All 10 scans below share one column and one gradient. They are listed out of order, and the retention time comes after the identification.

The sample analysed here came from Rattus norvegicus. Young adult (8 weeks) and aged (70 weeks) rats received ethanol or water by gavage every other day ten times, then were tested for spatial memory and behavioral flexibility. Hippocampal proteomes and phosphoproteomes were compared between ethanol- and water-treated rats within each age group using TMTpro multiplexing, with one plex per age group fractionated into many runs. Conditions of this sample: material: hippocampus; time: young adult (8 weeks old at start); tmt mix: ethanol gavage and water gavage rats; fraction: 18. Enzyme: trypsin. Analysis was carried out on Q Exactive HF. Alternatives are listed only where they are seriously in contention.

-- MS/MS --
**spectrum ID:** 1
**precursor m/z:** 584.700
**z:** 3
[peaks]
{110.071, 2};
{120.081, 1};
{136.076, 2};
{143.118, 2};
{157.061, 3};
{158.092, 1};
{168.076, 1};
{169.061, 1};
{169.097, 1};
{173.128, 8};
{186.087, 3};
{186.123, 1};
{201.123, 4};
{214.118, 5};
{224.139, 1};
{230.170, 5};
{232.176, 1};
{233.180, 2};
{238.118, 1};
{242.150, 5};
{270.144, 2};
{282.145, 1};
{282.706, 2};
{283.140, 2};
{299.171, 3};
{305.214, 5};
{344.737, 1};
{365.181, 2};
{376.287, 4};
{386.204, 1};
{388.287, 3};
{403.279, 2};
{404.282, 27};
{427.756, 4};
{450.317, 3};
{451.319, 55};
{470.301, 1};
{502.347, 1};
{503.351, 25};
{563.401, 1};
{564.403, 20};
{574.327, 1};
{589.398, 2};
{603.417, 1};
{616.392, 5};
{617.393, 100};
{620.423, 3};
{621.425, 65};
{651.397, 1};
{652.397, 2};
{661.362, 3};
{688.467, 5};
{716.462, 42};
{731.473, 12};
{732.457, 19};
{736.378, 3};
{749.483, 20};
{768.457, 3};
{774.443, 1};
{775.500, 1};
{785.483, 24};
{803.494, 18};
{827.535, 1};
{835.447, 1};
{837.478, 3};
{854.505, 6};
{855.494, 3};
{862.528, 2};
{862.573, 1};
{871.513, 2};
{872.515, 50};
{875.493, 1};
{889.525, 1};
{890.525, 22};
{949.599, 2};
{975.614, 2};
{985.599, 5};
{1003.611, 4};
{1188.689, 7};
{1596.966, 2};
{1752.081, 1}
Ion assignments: 451.319 -> y1, 564.403 -> y2, 282.706 -> y2++, 621.425 -> y3, 749.483 -> y4, 862.573 -> y5, 949.599 -> y6, 404.282 -> b1, 503.351 -> b2, 617.393 -> b3, 716.462 -> b4, 803.494 -> b5, 890.525 -> b6, 1003.611 -> b7, 1188.689 -> b9, 603.417 -> y3-H2O, 731.473 -> y4-H2O, 732.457 -> y4-NH3, 785.483 -> b5-H2O, 872.515 -> b6-H2O, 985.599 -> b7-H2O, 376.287 -> a1, 589.398 -> a3, 688.467 -> a4, 775.500 -> a5, 862.528 -> a6, 975.614 -> a7, 1752.081 -> parent, 158.092 -> int. QG-CO, 173.128 -> int. SL-CO, 186.087 -> int. QG, 186.123 -> int. VN-CO, 201.123 -> int. SL, 214.118 -> int. VN, 242.150 -> int. LQ, 299.171 -> int. LQG, 386.204 -> int. SLQG, 305.214 -> cleaved tag
Candidate: [TMTpro]-VVNVSSLQGLK[TMTpro] - almost certain
Probably co-isolated: [TMTpro]-FVTVQTISGTGALR (3+, m/z 585.34): 574.327 -> y6, 652.397 -> b3, 661.362 -> y7, 774.443 -> y8, 875.493 -> y9
RT: 74.9 min

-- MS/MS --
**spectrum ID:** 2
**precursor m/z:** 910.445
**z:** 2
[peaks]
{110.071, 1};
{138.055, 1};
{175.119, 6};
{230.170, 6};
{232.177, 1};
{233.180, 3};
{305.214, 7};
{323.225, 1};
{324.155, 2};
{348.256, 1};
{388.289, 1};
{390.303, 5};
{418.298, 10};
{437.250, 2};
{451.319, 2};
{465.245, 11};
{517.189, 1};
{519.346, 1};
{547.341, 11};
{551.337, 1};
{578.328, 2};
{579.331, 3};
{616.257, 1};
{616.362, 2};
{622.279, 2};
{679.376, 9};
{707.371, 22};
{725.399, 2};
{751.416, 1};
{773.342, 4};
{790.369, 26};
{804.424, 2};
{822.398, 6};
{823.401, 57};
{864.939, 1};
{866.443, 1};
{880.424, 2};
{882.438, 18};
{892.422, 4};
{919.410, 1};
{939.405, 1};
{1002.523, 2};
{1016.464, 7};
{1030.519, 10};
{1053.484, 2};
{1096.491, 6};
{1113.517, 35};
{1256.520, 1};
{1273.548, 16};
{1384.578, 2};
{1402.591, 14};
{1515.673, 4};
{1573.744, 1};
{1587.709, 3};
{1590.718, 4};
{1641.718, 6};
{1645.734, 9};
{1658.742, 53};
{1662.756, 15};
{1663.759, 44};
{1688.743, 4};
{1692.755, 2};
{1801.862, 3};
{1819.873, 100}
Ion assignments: 175.119 -> y1, 622.279 -> y5, 790.369 -> y7, 919.410 -> y8, 1016.464 -> y9, 1113.517 -> y10, 1273.548 -> y11, 1402.591 -> y12, 418.298 -> b1, 547.341 -> b2, 707.371 -> b3, 804.424 -> b4, 1030.519 -> b6, 773.342 -> y7-NH3, 1096.491 -> y10-NH3, 1256.520 -> y11-NH3, 1384.578 -> y12-H2O, 390.303 -> a1, 519.346 -> a2, 679.376 -> a3, 1002.523 -> a6, 1819.873 -> parent, 324.155 -> int. PPE, 517.189 -> int. PAGC[Carbamidomethyl]M, 616.257 -> int. PAGC[Carbamidomethyl]MV, 305.214 -> cleaved tag
Candidate: [TMTpro]-LEC[Carbamidomethyl]PPEPAGC[Carbamidomethyl]MVR - almost certain
RT: 55.9 min

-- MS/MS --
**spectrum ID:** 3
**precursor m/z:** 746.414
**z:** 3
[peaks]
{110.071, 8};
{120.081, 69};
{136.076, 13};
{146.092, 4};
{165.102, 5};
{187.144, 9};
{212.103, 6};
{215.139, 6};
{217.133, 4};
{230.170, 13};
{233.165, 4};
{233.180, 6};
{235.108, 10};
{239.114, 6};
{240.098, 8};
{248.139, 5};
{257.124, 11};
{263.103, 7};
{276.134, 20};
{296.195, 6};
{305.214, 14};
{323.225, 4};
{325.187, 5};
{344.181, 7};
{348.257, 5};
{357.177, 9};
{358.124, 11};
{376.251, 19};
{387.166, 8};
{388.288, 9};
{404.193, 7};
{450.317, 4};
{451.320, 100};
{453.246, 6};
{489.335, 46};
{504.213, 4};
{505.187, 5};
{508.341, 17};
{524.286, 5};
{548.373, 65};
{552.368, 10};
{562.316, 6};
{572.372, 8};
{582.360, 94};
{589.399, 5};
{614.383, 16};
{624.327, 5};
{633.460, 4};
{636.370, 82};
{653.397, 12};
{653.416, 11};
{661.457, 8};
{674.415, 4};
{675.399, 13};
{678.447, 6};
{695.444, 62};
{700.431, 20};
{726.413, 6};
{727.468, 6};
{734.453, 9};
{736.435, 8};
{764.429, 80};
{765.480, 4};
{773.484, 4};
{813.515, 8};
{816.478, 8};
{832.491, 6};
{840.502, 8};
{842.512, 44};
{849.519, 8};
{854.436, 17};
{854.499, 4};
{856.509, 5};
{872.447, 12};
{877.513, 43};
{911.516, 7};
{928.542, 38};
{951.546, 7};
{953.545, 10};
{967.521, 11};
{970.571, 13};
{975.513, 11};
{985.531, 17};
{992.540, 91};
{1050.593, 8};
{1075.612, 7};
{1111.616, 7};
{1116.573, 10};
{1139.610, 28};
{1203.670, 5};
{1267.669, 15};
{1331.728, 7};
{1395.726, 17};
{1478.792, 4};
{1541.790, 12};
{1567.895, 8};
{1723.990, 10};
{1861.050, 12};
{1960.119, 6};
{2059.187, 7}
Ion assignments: 451.320 -> y1, 582.360 -> y2, 695.444 -> y3, 842.512 -> y4, 970.571 -> y5, 376.251 -> b1, 489.335 -> b2, 636.370 -> b3, 764.429 -> b4, 877.513 -> b5, 992.540 -> b6, 1139.610 -> b7, 1267.669 -> b8, 1395.726 -> b9, 953.545 -> y5-NH3, 572.372 -> b3-CH4SO, 700.431 -> b4-CH4SO, 813.515 -> b5-CH4SO, 928.542 -> b6-CH4SO, 975.513 -> b6-NH3, 1075.612 -> b7-CH4SO, 1203.670 -> b8-CH4SO, 1331.728 -> b9-CH4SO, 1478.792 -> b10-CH4SO, 348.257 -> a1, 736.435 -> a4, 849.519 -> a5, 1111.616 -> a7, 235.108 -> int. DF-CO, 248.139 -> int. FQ-CO, 257.124 -> int. QQ, 263.103 -> int. DF, 276.134 -> int. FQ, 357.177 -> int. QLD, 404.193 -> int. FQQ, 504.213 -> int. M[Oxidation]QLD, 120.081 -> immonium F, 305.214 -> cleaved tag
Candidate: [TMTpro]-ALM[Oxidation]QLDFQQFLMK[TMTpro] - almost certain
RT: 97.0 min

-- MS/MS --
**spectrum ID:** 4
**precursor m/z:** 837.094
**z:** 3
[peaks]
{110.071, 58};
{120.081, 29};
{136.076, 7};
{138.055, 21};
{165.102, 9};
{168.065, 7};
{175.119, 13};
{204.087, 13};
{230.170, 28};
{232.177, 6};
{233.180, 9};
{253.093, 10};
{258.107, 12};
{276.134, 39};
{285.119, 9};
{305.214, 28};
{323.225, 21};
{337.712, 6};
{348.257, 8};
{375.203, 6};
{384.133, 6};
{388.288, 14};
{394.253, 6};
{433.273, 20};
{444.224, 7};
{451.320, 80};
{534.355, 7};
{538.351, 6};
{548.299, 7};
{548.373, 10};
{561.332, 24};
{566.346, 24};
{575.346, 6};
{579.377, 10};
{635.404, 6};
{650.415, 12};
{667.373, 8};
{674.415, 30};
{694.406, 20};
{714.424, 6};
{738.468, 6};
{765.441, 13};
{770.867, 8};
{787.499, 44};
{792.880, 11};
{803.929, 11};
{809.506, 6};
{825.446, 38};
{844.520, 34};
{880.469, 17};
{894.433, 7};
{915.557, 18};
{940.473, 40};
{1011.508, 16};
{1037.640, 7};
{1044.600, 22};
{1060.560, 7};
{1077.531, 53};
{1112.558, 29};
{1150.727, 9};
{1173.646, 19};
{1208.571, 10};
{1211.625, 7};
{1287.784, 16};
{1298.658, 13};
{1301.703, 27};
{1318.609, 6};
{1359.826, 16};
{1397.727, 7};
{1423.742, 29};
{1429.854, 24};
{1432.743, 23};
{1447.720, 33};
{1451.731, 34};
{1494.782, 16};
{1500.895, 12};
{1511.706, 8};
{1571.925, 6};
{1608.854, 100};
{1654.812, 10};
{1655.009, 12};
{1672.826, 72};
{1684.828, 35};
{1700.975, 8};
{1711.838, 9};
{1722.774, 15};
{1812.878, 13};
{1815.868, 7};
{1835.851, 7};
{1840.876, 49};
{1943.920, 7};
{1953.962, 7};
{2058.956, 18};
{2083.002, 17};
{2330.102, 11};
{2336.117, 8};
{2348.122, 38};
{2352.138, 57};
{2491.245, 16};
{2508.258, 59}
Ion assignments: 451.320 -> y1, 566.346 -> y2, 694.406 -> y3, 825.446 -> y4, 940.473 -> y5, 1077.531 -> y6, 1208.571 -> y7, 1722.774 -> y12, 1835.851 -> y13, 433.273 -> b1, 561.332 -> b2, 674.415 -> b3, 787.499 -> b4, 844.520 -> b5, 915.557 -> b6, 1044.600 -> b7, 1173.646 -> b8, 1301.703 -> b9, 1432.743 -> b10, 1684.828 -> b12, 1815.868 -> b13, 1943.920 -> b14, 2058.956 -> b15, 1318.609 -> y8-H2O, 258.107 -> int. GAE, 384.133 -> int. MHD, 110.071 -> immonium H, 305.214 -> cleaved tag
Candidate: [TMTpro]-QQLLGAEEQMHDMQDK[TMTpro] - almost certain
RT: 57.9 min

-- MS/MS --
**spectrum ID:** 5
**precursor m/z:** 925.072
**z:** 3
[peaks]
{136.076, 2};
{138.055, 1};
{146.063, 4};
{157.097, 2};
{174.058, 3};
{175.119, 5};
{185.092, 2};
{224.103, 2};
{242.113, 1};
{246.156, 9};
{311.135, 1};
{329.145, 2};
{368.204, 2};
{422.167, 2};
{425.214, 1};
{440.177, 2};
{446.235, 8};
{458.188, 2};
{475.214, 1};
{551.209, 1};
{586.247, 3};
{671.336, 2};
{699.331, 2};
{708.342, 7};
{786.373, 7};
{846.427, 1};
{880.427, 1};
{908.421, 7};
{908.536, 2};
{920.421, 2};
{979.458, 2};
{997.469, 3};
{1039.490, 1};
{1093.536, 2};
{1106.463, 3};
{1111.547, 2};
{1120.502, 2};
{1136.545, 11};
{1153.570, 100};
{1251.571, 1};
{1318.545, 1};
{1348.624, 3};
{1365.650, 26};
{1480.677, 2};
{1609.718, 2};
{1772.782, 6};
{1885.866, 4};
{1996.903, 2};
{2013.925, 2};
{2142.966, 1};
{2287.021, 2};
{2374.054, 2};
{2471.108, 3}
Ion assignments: 175.119 -> y1, 246.156 -> y2, 446.235 -> y4, 786.373 -> y7, 1153.570 -> y11, 1365.650 -> y13, 1480.677 -> y14, 1609.718 -> y15, 1772.782 -> y16, 1885.866 -> y17, 2013.925 -> y18, 2142.966 -> y19, 2287.021 -> y21, 2374.054 -> y22, 2471.108 -> y23, 174.058 -> b1, 1039.490 -> y10-NH3, 1136.545 -> y11-NH3, 1251.571 -> y12-NH3, 1348.624 -> y13-NH3, 1996.903 -> y18-NH3, 146.063 -> a1, 157.097 -> int. PS-CO, 185.092 -> int. PS, 224.103 -> int. PSG-H2O, 242.113 -> int. PSG, 329.145 -> int. PSGS, 368.204 -> int. PGGR, 458.188 -> int. PSGSE, 586.247 -> int. PSGSEQ, 136.076 -> immonium Y
Candidate: [Acetyl]-MEPSGSEQLYEDPDPGGRPQDAEAR - almost certain
RT: 55.2 min

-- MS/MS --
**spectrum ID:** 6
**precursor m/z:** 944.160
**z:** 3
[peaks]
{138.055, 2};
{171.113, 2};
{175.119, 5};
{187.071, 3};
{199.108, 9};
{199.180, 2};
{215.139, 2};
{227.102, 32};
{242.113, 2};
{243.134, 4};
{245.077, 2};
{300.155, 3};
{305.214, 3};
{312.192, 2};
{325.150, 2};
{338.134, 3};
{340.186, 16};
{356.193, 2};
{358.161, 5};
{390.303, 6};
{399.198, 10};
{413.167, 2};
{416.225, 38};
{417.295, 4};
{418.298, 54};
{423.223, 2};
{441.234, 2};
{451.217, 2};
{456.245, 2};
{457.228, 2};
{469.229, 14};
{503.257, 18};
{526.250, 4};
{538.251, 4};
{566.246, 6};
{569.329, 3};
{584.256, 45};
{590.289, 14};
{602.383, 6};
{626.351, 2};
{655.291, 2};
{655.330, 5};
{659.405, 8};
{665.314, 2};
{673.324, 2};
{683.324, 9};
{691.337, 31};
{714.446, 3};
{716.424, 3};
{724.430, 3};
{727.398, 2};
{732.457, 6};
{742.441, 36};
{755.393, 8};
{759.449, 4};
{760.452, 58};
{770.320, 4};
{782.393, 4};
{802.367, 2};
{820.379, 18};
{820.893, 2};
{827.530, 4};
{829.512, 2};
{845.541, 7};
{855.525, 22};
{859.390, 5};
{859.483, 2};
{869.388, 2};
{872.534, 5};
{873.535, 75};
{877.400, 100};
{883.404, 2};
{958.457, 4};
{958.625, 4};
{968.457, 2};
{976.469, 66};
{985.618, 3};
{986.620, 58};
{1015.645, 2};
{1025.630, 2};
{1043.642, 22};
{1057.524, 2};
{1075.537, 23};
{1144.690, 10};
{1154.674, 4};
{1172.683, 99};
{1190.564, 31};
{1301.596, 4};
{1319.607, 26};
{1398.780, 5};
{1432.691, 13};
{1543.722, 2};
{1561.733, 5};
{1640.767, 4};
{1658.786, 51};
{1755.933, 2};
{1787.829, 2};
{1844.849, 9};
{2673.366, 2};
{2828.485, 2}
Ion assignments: 175.119 -> y1, 416.225 -> y4, 503.257 -> y5, 590.289 -> y6, 691.337 -> y7, 820.379 -> y8, 877.400 -> y9, 976.469 -> y10, 1075.537 -> y11, 1190.564 -> y12, 1319.607 -> y13, 1432.691 -> y14, 1561.733 -> y15, 1658.786 -> y16, 1787.829 -> y17, 1844.849 -> y18, 418.298 -> b1, 602.383 -> b3, 659.405 -> b4, 760.452 -> b5, 873.535 -> b6, 986.620 -> b7, 1043.642 -> b8, 1172.683 -> b9, 1398.780 -> b11, 1755.933 -> b14, 399.198 -> y4-NH3, 673.324 -> y7-H2O, 802.367 -> y8-H2O, 859.390 -> y9-H2O, 958.457 -> y10-H2O, 1057.524 -> y11-H2O, 1301.596 -> y13-H2O, 1543.722 -> y15-H2O, 1640.767 -> y16-H2O, 820.893 -> y16-H2O++, 742.441 -> b5-H2O, 855.525 -> b6-H2O, 1025.630 -> b8-H2O, 1154.674 -> b9-H2O, 390.303 -> a1, 732.457 -> a5, 845.541 -> a6, 958.625 -> a7, 1015.645 -> a8, 1144.690 -> a9, 171.113 -> int. IG, 187.071 -> int. GE, 199.108 -> int. EP-CO, 215.139 -> int. TL, 227.102 -> int. EP, 242.113 -> int. PSG, 243.134 -> int. EL, 245.077 -> int. ED, 300.155 -> int. IGE, 340.186 -> int. PEL, 358.161 -> int. LED, 413.167 -> int. GEPE, 456.245 -> int. PSGTL, 457.228 -> int. LEDV, 469.229 -> int. EPEL, 569.329 -> int. PSGTLI, 584.256 -> int. PELED, 683.324 -> int. PELEDV, 305.214 -> cleaved tag
Candidate: [TMTpro]-LPSGTLIGEPELEDVVGETSSPGSR - almost certain
RT: 91.2 min

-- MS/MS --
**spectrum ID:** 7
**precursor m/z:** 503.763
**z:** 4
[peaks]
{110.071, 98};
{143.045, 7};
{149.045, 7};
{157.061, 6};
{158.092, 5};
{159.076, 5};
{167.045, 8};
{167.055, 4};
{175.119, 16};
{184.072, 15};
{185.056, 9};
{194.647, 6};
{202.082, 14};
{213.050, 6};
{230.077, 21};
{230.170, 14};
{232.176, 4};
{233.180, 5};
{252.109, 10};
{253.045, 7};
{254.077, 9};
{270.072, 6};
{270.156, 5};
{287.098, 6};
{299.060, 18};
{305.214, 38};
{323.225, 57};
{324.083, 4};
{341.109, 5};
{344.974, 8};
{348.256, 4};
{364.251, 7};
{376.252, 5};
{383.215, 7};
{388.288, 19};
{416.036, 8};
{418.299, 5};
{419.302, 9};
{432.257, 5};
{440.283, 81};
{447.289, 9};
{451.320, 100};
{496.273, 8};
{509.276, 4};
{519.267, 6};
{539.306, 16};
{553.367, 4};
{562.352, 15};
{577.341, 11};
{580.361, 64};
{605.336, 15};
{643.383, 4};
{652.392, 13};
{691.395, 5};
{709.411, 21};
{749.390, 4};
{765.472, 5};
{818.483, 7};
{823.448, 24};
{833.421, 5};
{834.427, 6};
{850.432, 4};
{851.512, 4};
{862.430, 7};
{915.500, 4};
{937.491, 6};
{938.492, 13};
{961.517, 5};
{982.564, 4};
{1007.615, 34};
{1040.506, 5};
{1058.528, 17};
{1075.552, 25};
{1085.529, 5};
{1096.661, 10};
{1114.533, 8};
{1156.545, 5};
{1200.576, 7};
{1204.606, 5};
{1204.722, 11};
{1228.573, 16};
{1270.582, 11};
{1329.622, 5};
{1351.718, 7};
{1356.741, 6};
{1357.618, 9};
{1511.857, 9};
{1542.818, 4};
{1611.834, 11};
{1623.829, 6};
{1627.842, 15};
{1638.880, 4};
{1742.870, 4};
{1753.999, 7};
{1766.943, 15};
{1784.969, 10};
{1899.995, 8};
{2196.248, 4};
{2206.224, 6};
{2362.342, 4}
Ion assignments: 451.320 -> y1, 580.361 -> y2, 709.411 -> y3, 823.448 -> y4, 937.491 -> y5, 938.492 -> b6, 1075.552 -> b7, 562.352 -> y2-H2O, 691.395 -> y3-H2O, 1058.528 -> b7-NH3, 110.071 -> immonium H, 305.214 -> cleaved tag
Candidate: [TMTpro]-NDGALYHNNEEK[TMTpro] - almost certain
RT: 27.2 min

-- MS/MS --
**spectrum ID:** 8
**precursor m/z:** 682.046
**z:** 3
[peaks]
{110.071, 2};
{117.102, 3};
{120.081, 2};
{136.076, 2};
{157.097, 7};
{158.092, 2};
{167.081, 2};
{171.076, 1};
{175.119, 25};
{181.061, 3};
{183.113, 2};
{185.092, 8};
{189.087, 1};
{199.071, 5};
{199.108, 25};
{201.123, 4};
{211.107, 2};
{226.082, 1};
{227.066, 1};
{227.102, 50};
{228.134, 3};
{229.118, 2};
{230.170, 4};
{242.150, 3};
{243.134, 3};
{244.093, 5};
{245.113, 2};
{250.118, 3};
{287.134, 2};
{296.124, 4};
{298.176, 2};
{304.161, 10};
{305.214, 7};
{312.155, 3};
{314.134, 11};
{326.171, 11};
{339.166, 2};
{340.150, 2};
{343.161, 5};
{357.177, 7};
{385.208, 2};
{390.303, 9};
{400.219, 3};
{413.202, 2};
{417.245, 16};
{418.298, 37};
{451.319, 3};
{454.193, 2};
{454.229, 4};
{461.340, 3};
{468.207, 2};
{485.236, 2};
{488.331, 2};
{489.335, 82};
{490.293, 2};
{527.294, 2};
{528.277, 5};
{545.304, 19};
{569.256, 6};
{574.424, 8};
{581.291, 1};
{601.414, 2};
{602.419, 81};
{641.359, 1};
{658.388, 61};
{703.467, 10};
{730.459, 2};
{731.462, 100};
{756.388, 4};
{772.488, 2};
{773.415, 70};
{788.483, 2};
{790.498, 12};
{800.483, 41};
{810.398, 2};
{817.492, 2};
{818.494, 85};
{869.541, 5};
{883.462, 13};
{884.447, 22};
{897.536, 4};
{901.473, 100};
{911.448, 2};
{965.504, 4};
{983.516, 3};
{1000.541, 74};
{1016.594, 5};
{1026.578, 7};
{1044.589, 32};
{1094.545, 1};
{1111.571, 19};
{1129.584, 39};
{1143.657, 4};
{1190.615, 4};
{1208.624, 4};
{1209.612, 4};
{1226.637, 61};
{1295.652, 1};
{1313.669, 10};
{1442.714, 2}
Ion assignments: 175.119 -> y1, 304.161 -> y2, 417.245 -> y3, 545.304 -> y4, 658.388 -> y5, 773.415 -> y6, 901.473 -> y7, 1000.541 -> y8, 1129.584 -> y9, 1226.637 -> y10, 1313.669 -> y11, 1442.714 -> y12, 418.298 -> b1, 489.335 -> b2, 602.419 -> b3, 731.462 -> b4, 818.494 -> b5, 1044.589 -> b7, 1143.657 -> b8, 158.092 -> y1-NH3, 287.134 -> y2-NH3, 400.219 -> y3-NH3, 527.294 -> y4-H2O, 528.277 -> y4-NH3, 641.359 -> y5-NH3, 756.388 -> y6-NH3, 883.462 -> y7-H2O, 884.447 -> y7-NH3, 983.516 -> y8-NH3, 1111.571 -> y9-H2O, 1208.624 -> y10-H2O, 1209.612 -> y10-NH3, 1295.652 -> y11-H2O, 800.483 -> b5-H2O, 897.536 -> b6-H2O, 1026.578 -> b7-H2O, 390.303 -> a1, 461.340 -> a2, 574.424 -> a3, 703.467 -> a4, 790.498 -> a5, 1016.594 -> a7, 157.097 -> int. SP-CO, 167.081 -> int. SP-H2O, 185.092 -> int. SP, 199.108 -> int. PE-CO, 201.123 -> int. EV-CO, 211.107 -> int. EV-H2O, 227.102 -> int. PE, 228.134 -> int. VQ, 229.118 -> int. EV, 242.150 -> int. LQ, 243.134 -> int. LE, 244.093 -> int. QD, 296.124 -> int. ESP-H2O, 314.134 -> int. ESP, 326.171 -> int. PEV, 339.166 -> int. EVQ-H2O, 343.161 -> int. VQD, 357.177 -> int. EVQ, 413.202 -> int. SPEV, 454.229 -> int. PEVQ, 485.236 -> int. QDLQ, 569.256 -> int. PEVQD, 305.214 -> cleaved tag
Candidate: [TMTpro]-LALESPEVQDLQLER - almost certain
RT: 80.5 min

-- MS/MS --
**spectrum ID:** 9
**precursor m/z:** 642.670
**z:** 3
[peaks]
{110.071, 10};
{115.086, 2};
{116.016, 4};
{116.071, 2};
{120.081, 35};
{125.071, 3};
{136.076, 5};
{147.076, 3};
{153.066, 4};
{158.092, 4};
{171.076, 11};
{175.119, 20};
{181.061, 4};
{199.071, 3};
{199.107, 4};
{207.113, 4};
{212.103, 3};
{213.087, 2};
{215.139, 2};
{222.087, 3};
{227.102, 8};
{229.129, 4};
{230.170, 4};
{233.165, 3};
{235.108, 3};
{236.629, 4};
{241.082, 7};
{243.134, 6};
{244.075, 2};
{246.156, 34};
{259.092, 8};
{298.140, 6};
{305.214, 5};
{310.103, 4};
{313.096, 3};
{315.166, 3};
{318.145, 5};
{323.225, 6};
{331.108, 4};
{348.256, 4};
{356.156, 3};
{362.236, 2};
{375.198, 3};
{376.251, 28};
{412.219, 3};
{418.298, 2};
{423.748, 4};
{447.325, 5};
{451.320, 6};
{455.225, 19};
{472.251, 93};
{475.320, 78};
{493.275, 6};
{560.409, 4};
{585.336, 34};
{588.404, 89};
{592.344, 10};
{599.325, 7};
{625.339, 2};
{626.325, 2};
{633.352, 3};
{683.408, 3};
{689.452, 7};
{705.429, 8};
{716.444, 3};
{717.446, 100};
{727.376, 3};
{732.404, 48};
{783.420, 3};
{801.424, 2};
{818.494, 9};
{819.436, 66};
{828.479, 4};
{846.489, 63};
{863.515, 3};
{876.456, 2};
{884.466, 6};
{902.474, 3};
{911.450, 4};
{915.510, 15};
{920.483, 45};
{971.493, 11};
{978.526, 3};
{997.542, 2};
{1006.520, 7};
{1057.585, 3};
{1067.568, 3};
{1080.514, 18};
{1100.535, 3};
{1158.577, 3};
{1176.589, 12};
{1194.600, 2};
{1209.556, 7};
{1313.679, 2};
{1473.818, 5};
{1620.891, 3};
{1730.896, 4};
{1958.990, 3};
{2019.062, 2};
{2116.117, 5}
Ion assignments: 175.119 -> y1, 246.156 -> y2, 375.198 -> y3, 472.251 -> y4, 236.629 -> y4++, 585.336 -> y5, 732.404 -> y6, 819.436 -> y7, 920.483 -> y8, 1080.514 -> y9, 1209.556 -> y10, 376.251 -> b1, 475.320 -> b2, 588.404 -> b3, 717.446 -> b4, 846.489 -> b5, 1006.520 -> b6, 1194.600 -> b8, 158.092 -> y1-NH3, 229.129 -> y2-NH3, 455.225 -> y4-NH3, 801.424 -> y7-H2O, 902.474 -> y8-H2O, 828.479 -> b5-H2O, 1176.589 -> b8-H2O, 348.256 -> a1, 447.325 -> a2, 560.409 -> a3, 689.452 -> a4, 818.494 -> a5, 978.526 -> a6, 199.107 -> int. PE-CO, 207.113 -> int. SF-CO, 215.139 -> int. LE-CO, 227.102 -> int. PE, 235.108 -> int. SF, 241.082 -> int. EE-H2O, 243.134 -> int. LE, 259.092 -> int. EE, 298.140 -> int. PEA, 120.081 -> immonium F, 305.214 -> cleaved tag
Candidate: [TMTpro]-AVLEEC[Carbamidomethyl]TSFIPEAR - almost certain
RT: 74.5 min

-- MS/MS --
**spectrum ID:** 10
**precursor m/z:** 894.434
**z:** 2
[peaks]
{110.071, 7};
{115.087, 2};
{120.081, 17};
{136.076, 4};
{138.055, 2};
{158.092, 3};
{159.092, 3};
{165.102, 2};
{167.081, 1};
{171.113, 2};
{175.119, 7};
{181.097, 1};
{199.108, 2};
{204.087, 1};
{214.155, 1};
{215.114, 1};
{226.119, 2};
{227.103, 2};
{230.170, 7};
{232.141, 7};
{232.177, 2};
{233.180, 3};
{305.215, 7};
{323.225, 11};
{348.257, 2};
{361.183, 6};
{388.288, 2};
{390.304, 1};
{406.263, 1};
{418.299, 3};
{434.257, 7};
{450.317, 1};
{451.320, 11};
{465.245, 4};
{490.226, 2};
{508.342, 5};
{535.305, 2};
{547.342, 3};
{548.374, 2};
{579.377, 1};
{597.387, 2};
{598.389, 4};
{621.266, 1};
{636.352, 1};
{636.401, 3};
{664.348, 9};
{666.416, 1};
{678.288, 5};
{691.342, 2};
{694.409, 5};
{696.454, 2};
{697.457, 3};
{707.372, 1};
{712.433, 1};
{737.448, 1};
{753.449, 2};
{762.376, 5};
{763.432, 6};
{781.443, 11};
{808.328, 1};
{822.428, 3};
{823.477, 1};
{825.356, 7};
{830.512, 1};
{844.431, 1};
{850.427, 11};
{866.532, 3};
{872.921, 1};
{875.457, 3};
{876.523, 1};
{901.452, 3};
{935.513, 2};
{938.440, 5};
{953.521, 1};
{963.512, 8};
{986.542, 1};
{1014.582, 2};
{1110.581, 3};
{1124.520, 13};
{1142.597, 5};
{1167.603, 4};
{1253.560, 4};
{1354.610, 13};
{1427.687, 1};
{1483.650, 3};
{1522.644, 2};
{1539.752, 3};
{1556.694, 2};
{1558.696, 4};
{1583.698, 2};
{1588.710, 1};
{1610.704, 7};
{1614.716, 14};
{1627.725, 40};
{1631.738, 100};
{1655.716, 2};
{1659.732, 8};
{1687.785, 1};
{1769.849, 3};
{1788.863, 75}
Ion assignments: 175.119 -> y1, 232.141 -> y2, 361.183 -> y3, 490.226 -> y4, 621.266 -> y5, 678.288 -> y6, 825.356 -> y7, 938.440 -> y8, 1124.520 -> y9, 1253.560 -> y10, 1354.610 -> y11, 434.257 -> b1, 535.305 -> b2, 664.348 -> b3, 850.427 -> b4, 963.512 -> b5, 1110.581 -> b6, 1167.603 -> b7, 1427.687 -> b9, 158.092 -> y1-NH3, 215.114 -> y2-NH3, 808.328 -> y7-NH3, 406.263 -> a1, 636.352 -> a3, 822.428 -> a4, 935.513 -> a5, 120.081 -> immonium F, 159.092 -> immonium W, 305.215 -> cleaved tag
Candidate: [TMTpro]-ETEWLFGMEEGR - almost certain
RT: 82.9 min